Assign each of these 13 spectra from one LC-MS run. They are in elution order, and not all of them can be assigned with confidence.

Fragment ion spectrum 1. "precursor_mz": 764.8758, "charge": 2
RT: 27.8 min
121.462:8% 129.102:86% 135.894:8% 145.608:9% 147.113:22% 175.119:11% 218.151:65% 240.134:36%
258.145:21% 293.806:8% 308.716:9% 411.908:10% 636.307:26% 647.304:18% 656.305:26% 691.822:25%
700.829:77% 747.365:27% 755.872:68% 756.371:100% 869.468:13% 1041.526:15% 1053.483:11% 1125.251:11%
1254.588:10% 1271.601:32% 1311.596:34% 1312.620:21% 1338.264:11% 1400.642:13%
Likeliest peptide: KETEGDVTSVKDAK plus a sodium ion in place of a proton (+21.982 Da), site not determined
ID confidence: 0.40
Assignments: {"y1+": 147.113, "y2+": 218.151, "y8+": 869.468, "y10+": 1041.526, "y12+": 1271.601, "y12++": 636.307, "y13+": 1400.642, "y13++": 700.829, "b2+": 258.145, "b12+": 1311.596, "b12++": 656.305, "b13++": 691.822, "y1-H2O+": 129.102, "y12-NH3+": 1254.588, "b2-H2O+": 240.134, "b12-H2O++": 647.304, "prec-H2O++": 755.872, "prec-NH3++": 756.371}

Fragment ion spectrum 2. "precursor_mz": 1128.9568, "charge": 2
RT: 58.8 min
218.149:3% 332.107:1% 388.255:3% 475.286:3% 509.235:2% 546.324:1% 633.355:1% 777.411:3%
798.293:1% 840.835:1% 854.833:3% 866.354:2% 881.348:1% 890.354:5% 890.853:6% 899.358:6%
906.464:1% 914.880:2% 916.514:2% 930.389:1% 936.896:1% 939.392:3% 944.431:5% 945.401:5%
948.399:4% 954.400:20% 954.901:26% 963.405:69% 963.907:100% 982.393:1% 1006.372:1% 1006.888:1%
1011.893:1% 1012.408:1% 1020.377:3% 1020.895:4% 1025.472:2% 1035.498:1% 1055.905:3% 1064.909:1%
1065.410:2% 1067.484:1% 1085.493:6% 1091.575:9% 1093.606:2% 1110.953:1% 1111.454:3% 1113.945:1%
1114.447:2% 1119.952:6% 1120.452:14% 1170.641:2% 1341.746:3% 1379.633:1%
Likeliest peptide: SEDPPGQEAGSEEEGSSASGLAK with a calcium ion in place of two protons (+37.947 Da); the site is not settled
ID confidence: 0.90
Source protein: Clustered mitochondria protein homolog (CLUH, O75153)
Assignments: {"y2+": 218.149, "y4+": 388.255, "y5+": 475.286, "y6+": 546.324, "y7+": 633.355, "y9+": 777.411, "y10+": 906.464, "y11+": 1035.498, "y15+": 1379.633, "y18++": 866.354, "y19++": 914.880, "y20++": 963.405, "b3+": 332.107, "y20-H2O++": 954.400, "y20-NH3++": 954.901, "y21-NH3++": 1012.408, "prec-H2O++": 1119.952, "prec-NH3++": 1120.452, "y20++ 13C": 963.907}

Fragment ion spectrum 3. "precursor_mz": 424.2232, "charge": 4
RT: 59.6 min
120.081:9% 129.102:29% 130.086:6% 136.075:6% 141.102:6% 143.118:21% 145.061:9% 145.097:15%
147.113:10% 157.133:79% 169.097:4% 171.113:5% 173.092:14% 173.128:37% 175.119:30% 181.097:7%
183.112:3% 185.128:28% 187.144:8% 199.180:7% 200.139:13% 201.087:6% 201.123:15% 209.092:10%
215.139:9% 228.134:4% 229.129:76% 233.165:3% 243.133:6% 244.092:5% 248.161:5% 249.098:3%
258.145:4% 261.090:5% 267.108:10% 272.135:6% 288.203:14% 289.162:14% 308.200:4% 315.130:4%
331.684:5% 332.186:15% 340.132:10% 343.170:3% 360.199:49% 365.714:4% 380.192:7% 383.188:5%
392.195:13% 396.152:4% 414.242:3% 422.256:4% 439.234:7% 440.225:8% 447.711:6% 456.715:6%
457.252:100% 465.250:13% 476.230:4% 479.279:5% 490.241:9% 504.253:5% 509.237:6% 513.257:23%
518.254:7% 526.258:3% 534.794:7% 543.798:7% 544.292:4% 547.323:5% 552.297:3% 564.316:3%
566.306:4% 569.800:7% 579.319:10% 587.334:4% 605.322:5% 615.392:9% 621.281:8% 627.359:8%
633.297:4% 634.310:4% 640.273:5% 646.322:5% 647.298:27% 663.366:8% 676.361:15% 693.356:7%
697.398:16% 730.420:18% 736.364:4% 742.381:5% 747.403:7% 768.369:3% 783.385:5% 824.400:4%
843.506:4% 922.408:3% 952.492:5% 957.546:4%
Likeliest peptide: ALIEHEMKN[+0.9840]GIPANR
ID confidence: 0.98
Theoretical neutral mass: 1692.8617 Da
Error: +1.2 ppm
Matched intensity: 40%
Bonds covered: 11 of 14
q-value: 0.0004
Assignments: {"y1+": 175.119, "y2+": 289.162, "y3+": 360.199, "y4+": 457.252, "y4++": 229.129, "y6+": 627.359, "y7+": 742.381, "y11++": 634.310, "b2+": 185.128, "b5+": 564.316, "b6+": 693.356, "b7+": 824.400, "b8+": 952.492, "y2-NH3+": 272.135, "y3-NH3+": 343.170, "y4-NH3+": 440.225, "a2+": 157.133, "internal IEH": 380.192, "internal EHE": 396.152, "internal IEHE": 509.237}

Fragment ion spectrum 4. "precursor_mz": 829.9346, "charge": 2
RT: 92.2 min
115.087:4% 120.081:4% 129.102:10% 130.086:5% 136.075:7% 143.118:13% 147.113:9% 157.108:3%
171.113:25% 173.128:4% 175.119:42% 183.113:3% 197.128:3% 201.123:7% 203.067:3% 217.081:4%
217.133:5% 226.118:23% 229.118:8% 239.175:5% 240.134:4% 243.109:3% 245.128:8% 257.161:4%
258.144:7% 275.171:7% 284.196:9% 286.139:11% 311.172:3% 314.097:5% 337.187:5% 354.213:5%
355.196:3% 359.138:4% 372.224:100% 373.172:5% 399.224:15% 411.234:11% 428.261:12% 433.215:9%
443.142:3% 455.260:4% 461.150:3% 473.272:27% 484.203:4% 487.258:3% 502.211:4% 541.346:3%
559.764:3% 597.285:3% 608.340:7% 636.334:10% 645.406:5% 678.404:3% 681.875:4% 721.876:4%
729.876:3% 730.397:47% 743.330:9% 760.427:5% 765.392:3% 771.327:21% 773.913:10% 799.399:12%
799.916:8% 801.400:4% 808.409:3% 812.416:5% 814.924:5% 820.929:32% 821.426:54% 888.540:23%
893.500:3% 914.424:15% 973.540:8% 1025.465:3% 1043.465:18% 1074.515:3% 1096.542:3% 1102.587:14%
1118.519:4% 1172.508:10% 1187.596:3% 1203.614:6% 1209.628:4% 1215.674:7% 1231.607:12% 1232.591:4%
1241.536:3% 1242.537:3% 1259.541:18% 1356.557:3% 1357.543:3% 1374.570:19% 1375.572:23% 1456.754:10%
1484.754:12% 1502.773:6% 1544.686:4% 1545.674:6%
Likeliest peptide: LSQYQEPLHLPGVR with a sodium ion in place of a proton (+21.982 Da); the site is not settled
ID confidence: 0.20
Could also be: LSQYQEPIHLPGVR with a sodium ion in place of a proton (+21.982 Da) (unlocalised), probability 0.20
Assignments (top candidate): {"y1+": 175.119, "y4+": 428.261, "y5+": 541.346, "y6+": 678.404, "y8+": 888.540, "y12++": 729.876, "b2+": 201.123, "b6+": 771.327, "b9+": 1118.519, "b9++": 559.764, "b10+": 1231.607, "b13+": 1484.754, "y1-H2O+": 157.108, "y2-NH3+": 257.161, "y4-NH3+": 411.234, "b2-H2O+": 183.113, "b3-H2O+": 311.172, "a2+": 173.128, "a6+": 743.330, "a10+": 1203.614, "a13+": 1456.754, "prec-H2O++": 820.929, "prec-NH3++": 821.426, "imm. Y": 136.075}

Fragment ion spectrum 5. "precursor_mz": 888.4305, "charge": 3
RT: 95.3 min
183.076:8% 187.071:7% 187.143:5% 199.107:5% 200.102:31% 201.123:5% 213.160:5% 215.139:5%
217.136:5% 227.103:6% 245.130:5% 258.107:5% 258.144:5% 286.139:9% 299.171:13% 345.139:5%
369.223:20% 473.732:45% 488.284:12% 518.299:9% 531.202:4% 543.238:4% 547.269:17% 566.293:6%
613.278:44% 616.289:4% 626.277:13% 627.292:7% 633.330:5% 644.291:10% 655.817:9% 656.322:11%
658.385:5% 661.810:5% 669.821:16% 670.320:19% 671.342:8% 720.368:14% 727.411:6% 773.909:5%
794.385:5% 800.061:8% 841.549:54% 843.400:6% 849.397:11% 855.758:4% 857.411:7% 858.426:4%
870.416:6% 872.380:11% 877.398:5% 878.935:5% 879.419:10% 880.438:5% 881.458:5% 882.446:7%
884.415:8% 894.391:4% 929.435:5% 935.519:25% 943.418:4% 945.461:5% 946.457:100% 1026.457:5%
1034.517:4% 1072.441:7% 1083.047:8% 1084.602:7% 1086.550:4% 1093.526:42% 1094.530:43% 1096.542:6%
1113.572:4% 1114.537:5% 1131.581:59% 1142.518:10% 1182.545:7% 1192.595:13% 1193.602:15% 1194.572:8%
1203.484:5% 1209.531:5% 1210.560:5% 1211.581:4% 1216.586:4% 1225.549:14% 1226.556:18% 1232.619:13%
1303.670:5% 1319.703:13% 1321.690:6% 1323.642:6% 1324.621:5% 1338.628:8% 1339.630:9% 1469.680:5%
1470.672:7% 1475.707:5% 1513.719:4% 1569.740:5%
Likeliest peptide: AQVYNKQDYDLMVFPESDSQKR isolated at M+2
ID confidence: 0.99
Theoretical neutral mass: 2660.2541 Da
Matched intensity: 46%
Bonds covered: 11 of 21
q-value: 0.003
Source protein: Phosphatidylinositol 4-phosphate 3-kinase C2 domain-containing subunit alpha (PIK3C2A, O00443)
Assignments: {"y4+": 518.299, "y5+": 633.330, "y6+": 720.368, "y7+": 849.397, "y8+": 946.457, "y8++": 473.732, "y9+": 1093.526, "y9++": 547.269, "y10+": 1192.595, "y11+": 1323.642, "b2+": 200.102, "b3+": 299.171, "b10+": 1225.549, "b10++": 613.278, "b11+": 1338.628, "b11++": 669.821, "b12+": 1469.680, "b2-NH3+": 183.076, "b8-H2O+": 929.435, "b11++ 13C": 670.320, "y9+ 13C": 1094.530, "y10+ 13C": 1193.602, "b10+ 13C": 1226.556, "b11+ 13C": 1339.630, "b12+ 13C": 1470.672}

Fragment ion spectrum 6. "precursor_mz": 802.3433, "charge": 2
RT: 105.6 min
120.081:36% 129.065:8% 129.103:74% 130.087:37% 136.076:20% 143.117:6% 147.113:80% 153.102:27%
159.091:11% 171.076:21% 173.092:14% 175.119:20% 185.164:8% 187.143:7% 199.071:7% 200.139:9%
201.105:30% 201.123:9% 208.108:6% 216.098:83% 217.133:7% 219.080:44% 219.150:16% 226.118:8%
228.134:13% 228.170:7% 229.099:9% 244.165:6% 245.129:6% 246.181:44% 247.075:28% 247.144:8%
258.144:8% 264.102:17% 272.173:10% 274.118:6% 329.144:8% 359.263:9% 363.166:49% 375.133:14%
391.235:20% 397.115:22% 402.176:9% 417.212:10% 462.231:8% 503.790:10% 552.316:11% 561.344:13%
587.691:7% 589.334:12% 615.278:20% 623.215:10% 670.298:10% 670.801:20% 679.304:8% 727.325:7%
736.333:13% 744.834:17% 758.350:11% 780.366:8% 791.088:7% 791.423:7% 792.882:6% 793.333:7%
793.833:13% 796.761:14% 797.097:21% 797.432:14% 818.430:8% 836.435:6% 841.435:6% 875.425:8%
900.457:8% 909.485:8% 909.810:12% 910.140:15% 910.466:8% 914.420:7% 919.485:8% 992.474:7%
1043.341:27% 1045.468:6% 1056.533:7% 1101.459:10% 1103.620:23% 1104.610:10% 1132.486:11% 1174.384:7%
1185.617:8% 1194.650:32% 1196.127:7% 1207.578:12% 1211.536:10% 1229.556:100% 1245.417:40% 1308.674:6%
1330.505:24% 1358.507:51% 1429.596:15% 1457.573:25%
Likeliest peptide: DMQPSMESDMALVK plus a sodium ion in place of a proton (+21.982 Da), site not determined
ID confidence: 0.90
Source protein: Microtubule-associated protein 4 (MAP4, P27816)
Assignments: {"y1+": 147.113, "y2+": 246.181, "y3+": 359.263, "y5+": 561.344, "y8+": 914.420, "y9+": 1045.468, "y11+": 1229.556, "y11++": 615.278, "y12++": 679.304, "y13++": 744.834, "b2+": 247.075, "b3+": 375.133, "b9+": 1043.341, "b10+": 1174.384, "b11+": 1245.417, "b12+": 1358.507, "b13+": 1457.573, "y1-H2O+": 129.103, "y1-NH3+": 130.087, "y2-H2O+": 228.170, "y11-H2O+": 1211.536, "y12-H2O++": 670.298, "y12-NH3++": 670.801, "a2+": 219.080, "a12+": 1330.505, "prec-H2O++": 793.333, "prec-NH3++": 793.833}

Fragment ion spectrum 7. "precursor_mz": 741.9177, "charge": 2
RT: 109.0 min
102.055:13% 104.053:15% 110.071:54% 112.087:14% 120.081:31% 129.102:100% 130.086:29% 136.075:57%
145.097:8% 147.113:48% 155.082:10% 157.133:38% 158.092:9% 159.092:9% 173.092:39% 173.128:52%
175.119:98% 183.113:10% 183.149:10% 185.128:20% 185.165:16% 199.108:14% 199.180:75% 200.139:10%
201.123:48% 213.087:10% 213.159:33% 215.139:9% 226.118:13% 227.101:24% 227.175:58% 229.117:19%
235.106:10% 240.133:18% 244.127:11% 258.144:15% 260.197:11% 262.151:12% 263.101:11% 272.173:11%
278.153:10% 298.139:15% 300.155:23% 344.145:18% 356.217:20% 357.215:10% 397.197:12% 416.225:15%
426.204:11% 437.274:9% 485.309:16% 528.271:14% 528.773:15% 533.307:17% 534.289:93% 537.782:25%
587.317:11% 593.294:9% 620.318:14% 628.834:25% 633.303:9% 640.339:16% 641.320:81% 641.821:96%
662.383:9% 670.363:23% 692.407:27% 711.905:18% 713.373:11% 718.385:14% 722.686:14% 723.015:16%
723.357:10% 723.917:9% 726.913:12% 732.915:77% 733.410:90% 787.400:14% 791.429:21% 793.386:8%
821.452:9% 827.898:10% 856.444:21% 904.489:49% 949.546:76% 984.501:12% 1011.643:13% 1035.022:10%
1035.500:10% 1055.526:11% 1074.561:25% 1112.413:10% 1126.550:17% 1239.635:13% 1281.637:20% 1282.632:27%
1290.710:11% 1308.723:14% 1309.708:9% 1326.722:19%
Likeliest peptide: LIIGDKEIFGISR plus a sodium ion in place of a proton (+21.982 Da), site not determined
ID confidence: 0.90
Source protein: Bifunctional ligase/repressor BirA (birA, P06709)
Assignments: {"y1+": 175.119, "y2+": 262.151, "y6+": 692.407, "y7+": 821.452, "y8+": 949.546, "y11++": 628.834, "b2+": 227.175, "b5+": 534.289, "b6+": 662.383, "b7+": 791.429, "b12+": 1308.723, "y1-NH3+": 158.092, "y10-NH3+": 1126.550, "y11-NH3+": 1239.635, "y11-NH3++": 620.318, "b12-H2O+": 1290.710, "a2+": 199.180, "prec-H2O++": 732.915, "prec-NH3++": 733.410, "internal GIS-H2O": 240.133, "internal GIS": 258.144, "imm. E": 102.055, "imm. R-NH3": 112.087, "imm. F": 120.081}

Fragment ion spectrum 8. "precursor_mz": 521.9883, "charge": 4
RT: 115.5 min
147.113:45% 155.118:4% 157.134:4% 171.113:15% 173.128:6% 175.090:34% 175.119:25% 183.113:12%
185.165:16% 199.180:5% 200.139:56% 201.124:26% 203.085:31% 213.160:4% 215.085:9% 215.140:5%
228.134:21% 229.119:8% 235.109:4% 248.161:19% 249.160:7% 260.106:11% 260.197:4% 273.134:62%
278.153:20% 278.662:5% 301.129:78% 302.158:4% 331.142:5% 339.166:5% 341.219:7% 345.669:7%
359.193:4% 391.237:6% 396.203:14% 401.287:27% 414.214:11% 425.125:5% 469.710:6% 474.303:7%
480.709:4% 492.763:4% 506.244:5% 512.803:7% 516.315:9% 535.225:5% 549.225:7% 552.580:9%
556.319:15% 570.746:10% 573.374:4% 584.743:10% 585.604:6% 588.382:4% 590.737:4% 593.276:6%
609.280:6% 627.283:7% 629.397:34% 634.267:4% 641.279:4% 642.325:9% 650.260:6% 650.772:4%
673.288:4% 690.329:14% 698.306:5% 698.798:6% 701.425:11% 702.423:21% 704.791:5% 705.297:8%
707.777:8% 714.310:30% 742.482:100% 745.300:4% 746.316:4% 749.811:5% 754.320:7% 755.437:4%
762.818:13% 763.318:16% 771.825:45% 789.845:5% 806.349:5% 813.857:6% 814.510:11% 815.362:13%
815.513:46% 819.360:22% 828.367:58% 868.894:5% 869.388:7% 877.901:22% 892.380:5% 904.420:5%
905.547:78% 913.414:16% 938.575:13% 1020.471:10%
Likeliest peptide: GAMAVIDGNVMAINPSEETK + a calcium ion in place of two protons (+37.947 Da) (site open)
ID confidence: 0.40
Assignments: {"y1+": 147.113, "y2+": 248.161, "y4+": 506.244, "y5+": 593.276, "y6+": 690.329, "y6++": 345.669, "y14++": 771.825, "y15++": 828.367, "y16++": 877.901, "y17++": 913.414, "b3+": 260.106, "b4+": 331.142, "y3-H2O+": 359.193, "y14-H2O++": 762.818, "y14-NH3++": 763.318, "y15-H2O++": 819.360, "y16-H2O++": 868.894, "y16-NH3++": 869.388, "y17-H2O++": 904.420}

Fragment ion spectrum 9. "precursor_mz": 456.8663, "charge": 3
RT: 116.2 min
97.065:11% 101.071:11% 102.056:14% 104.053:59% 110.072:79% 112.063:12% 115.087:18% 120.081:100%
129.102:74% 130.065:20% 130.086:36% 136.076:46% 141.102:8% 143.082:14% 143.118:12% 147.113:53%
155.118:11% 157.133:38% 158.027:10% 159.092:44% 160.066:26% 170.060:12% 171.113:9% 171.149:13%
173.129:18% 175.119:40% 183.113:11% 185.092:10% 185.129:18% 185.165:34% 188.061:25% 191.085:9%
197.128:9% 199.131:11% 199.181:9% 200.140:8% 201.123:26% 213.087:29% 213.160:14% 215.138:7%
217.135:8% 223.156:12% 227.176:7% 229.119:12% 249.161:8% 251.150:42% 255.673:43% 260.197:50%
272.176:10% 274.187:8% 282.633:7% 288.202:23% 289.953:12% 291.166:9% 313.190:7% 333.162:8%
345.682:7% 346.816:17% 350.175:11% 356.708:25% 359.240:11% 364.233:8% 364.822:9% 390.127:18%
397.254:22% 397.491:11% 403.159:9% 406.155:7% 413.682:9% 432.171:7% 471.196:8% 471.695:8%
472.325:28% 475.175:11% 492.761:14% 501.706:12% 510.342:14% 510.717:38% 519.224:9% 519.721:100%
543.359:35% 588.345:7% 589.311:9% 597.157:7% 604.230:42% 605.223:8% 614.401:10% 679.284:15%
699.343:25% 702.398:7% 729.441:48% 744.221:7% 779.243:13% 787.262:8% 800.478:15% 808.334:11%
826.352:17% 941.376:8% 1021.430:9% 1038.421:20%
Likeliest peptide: ISMPDFDLHLK with an iron(III) ion in place of three protons (+52.911 Da); the site is not settled
ID confidence: 0.90
Assignments: {"y1+": 147.113, "y2+": 260.197, "y3+": 397.254, "y3++": 199.131, "y4+": 510.342, "y4++": 255.673, "y5++": 313.190, "y8++": 519.224, "b2+": 201.123, "b5+": 597.157, "b6+": 744.221, "y1-H2O+": 129.102, "y1-NH3+": 130.086, "b2-H2O+": 183.113, "a2+": 173.129, "internal LHL": 364.233, "imm. M": 104.053, "imm. H": 110.072, "imm. F": 120.081}

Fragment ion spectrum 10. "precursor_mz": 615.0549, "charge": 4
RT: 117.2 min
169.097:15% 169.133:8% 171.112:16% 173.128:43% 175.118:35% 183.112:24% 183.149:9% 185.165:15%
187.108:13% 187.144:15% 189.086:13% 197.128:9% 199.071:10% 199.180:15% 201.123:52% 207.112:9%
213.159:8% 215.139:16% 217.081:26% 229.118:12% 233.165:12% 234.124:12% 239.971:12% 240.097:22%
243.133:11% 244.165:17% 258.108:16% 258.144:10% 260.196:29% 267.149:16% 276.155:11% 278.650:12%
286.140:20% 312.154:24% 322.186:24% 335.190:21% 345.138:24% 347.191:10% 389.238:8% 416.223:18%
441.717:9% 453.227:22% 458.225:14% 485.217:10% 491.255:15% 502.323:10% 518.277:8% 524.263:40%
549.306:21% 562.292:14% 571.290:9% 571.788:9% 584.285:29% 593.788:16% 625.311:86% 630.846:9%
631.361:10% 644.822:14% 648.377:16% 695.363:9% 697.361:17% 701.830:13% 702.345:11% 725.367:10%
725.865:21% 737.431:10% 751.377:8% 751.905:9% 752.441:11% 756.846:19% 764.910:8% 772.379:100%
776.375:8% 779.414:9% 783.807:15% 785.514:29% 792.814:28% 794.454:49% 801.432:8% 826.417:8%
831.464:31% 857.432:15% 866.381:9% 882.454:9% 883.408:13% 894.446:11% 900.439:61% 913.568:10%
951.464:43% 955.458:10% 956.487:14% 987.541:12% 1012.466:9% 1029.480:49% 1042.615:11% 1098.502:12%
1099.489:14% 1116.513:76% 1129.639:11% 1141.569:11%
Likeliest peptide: ISHM[+15.9949]VIEEVNFMQNHLEIEK isolated at M+1
ID confidence: 0.98
Theoretical neutral mass: 2455.1876 Da
Matched intensity: 17%
Bonds covered: 14 of 19
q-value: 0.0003
Assignments: {"y2+": 276.155, "y3+": 389.238, "y4+": 518.277, "y5+": 631.361, "y7+": 882.454, "y9+": 1141.569, "y9++": 571.290, "y10++": 644.822, "y11++": 701.830, "y12++": 751.377, "b2+": 201.123, "b4+": 485.217, "b5+": 584.285, "b6+": 697.361, "b7+": 826.417, "b8+": 955.458, "y2-H2O+": 258.144, "y9-H2O++": 562.292, "b2-H2O+": 183.112, "a2+": 173.128, "y9++ 13C": 571.788}

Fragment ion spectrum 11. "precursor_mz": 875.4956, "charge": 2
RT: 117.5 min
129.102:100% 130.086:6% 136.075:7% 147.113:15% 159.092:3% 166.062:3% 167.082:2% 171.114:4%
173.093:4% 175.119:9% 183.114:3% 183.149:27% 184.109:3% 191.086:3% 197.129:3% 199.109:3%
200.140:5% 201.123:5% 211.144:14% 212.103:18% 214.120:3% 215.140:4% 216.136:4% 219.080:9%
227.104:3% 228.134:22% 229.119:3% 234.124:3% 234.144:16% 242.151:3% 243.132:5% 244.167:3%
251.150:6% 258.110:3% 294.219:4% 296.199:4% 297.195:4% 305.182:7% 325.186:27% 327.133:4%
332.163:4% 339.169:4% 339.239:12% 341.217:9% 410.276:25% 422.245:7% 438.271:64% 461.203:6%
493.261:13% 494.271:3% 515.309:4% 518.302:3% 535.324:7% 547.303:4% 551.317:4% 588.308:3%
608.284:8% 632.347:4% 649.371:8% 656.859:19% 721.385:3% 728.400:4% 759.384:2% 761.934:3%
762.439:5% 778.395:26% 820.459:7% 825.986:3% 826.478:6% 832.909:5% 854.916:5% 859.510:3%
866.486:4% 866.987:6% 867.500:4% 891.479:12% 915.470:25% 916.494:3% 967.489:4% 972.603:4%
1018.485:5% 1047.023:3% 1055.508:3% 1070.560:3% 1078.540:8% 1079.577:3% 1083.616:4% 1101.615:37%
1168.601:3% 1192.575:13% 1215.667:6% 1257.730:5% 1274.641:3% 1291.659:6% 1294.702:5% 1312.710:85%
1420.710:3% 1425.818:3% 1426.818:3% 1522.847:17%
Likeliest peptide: not identified

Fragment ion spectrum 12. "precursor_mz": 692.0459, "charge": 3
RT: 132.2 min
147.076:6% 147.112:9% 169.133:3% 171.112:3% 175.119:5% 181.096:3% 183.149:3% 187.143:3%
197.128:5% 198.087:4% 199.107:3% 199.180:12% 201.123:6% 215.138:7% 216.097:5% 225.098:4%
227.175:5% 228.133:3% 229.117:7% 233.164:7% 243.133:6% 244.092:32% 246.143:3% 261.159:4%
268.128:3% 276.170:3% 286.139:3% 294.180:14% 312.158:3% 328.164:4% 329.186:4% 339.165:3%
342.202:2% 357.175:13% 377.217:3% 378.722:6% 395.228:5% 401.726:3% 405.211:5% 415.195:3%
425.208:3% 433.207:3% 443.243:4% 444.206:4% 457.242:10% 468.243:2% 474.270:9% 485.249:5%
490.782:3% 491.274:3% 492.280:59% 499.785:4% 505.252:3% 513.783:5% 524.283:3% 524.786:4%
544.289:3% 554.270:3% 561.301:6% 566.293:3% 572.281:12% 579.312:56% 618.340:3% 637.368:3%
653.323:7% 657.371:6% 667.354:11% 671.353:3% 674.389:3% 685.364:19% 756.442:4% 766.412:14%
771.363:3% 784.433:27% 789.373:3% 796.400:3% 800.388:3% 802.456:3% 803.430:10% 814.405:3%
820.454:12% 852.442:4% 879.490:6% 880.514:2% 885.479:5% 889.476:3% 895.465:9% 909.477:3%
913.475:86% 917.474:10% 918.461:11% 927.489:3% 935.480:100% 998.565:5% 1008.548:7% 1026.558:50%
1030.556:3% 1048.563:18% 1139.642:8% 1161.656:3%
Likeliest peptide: FLSHSLVELLN[+0.9840]QISPTFK
ID confidence: 0.99
Theoretical neutral mass: 2073.1146 Da
Error: +0.6 ppm
Matched intensity: 83%
Bonds covered: 14 of 17
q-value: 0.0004
Assignments: {"y1+": 147.112, "y2+": 294.180, "y3+": 395.228, "y4+": 492.280, "y5+": 579.312, "y7+": 820.454, "y8+": 935.480, "y8++": 468.243, "y9+": 1048.563, "y9++": 524.786, "y10+": 1161.656, "b2+": 261.159, "b4+": 485.249, "b5+": 572.281, "b6+": 685.364, "b7+": 784.433, "b8+": 913.475, "b8++": 457.242, "b9+": 1026.558, "b9++": 513.783, "b10+": 1139.642, "y2-H2O+": 276.170, "y3-H2O+": 377.217, "y4-H2O+": 474.270, "y5-H2O+": 561.301, "y6-H2O+": 674.389, "y7-NH3+": 803.430, "y7-H2O++": 401.726, "y8-H2O+": 917.474, "y8-NH3+": 918.461, "y9-H2O+": 1030.556, "b5-H2O+": 554.270, "b6-H2O+": 667.354, "b8-H2O+": 895.465, "b9-H2O+": 1008.548, "a2+": 233.164, "a5+": 544.289, "a6+": 657.371, "a7+": 756.442, "a8+": 885.479, "a9+": 998.565, "internal PT-CO": 171.112, "internal PT-H2O": 181.096, "internal PT": 199.107, "internal LL-CO": 199.180, "internal LS": 201.123, "internal EL-CO": 215.138, "internal N[+0.9840]Q-CO": 216.097, "internal SH": 225.098, "internal LL": 227.175, "internal VE": 229.117, "internal EL": 243.133, "internal N[+0.9840]Q": 244.092, "internal SPT-H2O": 268.128, "internal SPT": 286.139, "internal LVE": 342.202, "internal LN[+0.9840]Q": 357.175, "internal SPTF": 433.207, "internal N[+0.9840]QIS": 444.206}

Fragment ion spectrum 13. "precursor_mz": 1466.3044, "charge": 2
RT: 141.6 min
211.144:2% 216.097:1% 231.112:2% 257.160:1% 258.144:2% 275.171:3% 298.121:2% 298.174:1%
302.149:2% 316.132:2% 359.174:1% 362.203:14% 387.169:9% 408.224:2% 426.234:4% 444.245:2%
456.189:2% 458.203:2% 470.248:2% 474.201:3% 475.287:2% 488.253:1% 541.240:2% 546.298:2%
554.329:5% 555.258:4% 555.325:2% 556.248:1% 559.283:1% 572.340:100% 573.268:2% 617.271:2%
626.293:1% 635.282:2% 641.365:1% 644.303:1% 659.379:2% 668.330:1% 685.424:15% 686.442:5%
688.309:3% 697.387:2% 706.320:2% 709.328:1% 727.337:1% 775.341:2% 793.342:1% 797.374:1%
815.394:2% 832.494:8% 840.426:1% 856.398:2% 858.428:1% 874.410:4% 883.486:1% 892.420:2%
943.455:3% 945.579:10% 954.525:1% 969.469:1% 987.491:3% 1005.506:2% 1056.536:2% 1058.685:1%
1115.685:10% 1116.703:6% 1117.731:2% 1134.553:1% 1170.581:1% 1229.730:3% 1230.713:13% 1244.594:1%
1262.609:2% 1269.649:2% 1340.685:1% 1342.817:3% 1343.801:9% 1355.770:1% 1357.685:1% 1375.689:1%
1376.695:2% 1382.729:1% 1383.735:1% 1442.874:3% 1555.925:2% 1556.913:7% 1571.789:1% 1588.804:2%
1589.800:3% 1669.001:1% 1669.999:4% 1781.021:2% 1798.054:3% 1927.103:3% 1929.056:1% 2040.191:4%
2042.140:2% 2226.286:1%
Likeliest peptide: FTAPSMASVLEQLNVIN[+0.9840]GILFIPLSQK
ID confidence: 0.99
Theoretical neutral mass: 2930.5827 Da
Error: +3.9 ppm
Matched intensity: 77%
Bonds covered: 19 of 26
Source protein: Clustered mitochondria protein homolog (CLUH, O75153)
Assignments: {"y2+": 275.171, "y3+": 362.203, "y4+": 475.287, "y5+": 572.340, "y6+": 685.424, "y7+": 832.494, "y8+": 945.579, "y10+": 1115.685, "y11+": 1230.713, "y12+": 1343.801, "y13+": 1442.874, "y14+": 1556.913, "y15+": 1669.999, "y16+": 1798.054, "y17+": 1927.103, "y18+": 2040.191, "y20+": 2226.286, "b6+": 635.282, "b7+": 706.320, "b8+": 793.342, "b9+": 892.420, "b10+": 1005.506, "b11+": 1134.553, "b12+": 1262.609, "b13+": 1375.689, "b15+": 1588.804, "y2-H2O+": 257.160, "y2-NH3+": 258.144, "y5-H2O+": 554.329, "y16-NH3+": 1781.021, "y26-H2O++": 1383.735, "b2-H2O+": 231.112, "b3-H2O+": 302.149, "b6-H2O+": 617.271, "b7-H2O+": 688.309, "b8-H2O+": 775.341, "b9-H2O+": 874.410, "b10-H2O+": 987.491, "b12-H2O+": 1244.594, "b13-H2O+": 1357.685, "b15-NH3+": 1571.789, "internal IP": 211.144, "internal SQ": 216.097, "internal PSM-H2O": 298.121, "internal PLS": 298.174, "internal PSM": 316.132, "internal APSM": 387.169, "internal PLSQ": 426.234, "internal PSMAS": 474.201, "internal PSMASV": 573.268, "b13+ 13C": 1376.695, "b15+ 13C": 1589.800}

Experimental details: Species in the dataset: Homo sapiens and Mus musculus. Enzymatic digestion was performed using trypsin. Measured on Q Exactive.